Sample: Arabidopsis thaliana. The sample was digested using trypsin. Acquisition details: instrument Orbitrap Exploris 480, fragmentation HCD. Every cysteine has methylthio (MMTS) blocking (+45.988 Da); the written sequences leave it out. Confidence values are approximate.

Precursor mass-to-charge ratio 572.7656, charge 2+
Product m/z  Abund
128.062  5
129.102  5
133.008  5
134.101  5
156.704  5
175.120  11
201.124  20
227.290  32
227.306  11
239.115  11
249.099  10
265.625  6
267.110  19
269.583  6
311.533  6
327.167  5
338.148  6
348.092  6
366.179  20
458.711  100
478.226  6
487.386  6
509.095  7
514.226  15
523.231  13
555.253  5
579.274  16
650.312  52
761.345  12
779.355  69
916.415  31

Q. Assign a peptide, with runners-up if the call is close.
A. VEHEATSSER
Match probability: 99%

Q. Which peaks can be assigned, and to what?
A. {"458.711": "y8²⁺", "779.355": "y7", "650.312": "y6", "916.415": "y8", "366.179": "b3", "201.124": "a2", "267.110": "EH internal", "579.274": "y5", "514.226": "y9-H2O²⁺", "523.231": "y9²⁺", "761.345": "y7-H2O", "175.120": "y1", "239.115": "EH-CO internal", "249.099": "EH-H2O internal", "478.226": "y4", "338.148": "HEA internal"}

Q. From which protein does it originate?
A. (thale cress) hypothetical protein (At5g39590, A0A178UH81), residues 354 to 363 (shared; other genes: 2).

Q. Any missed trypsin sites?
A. Count: 0.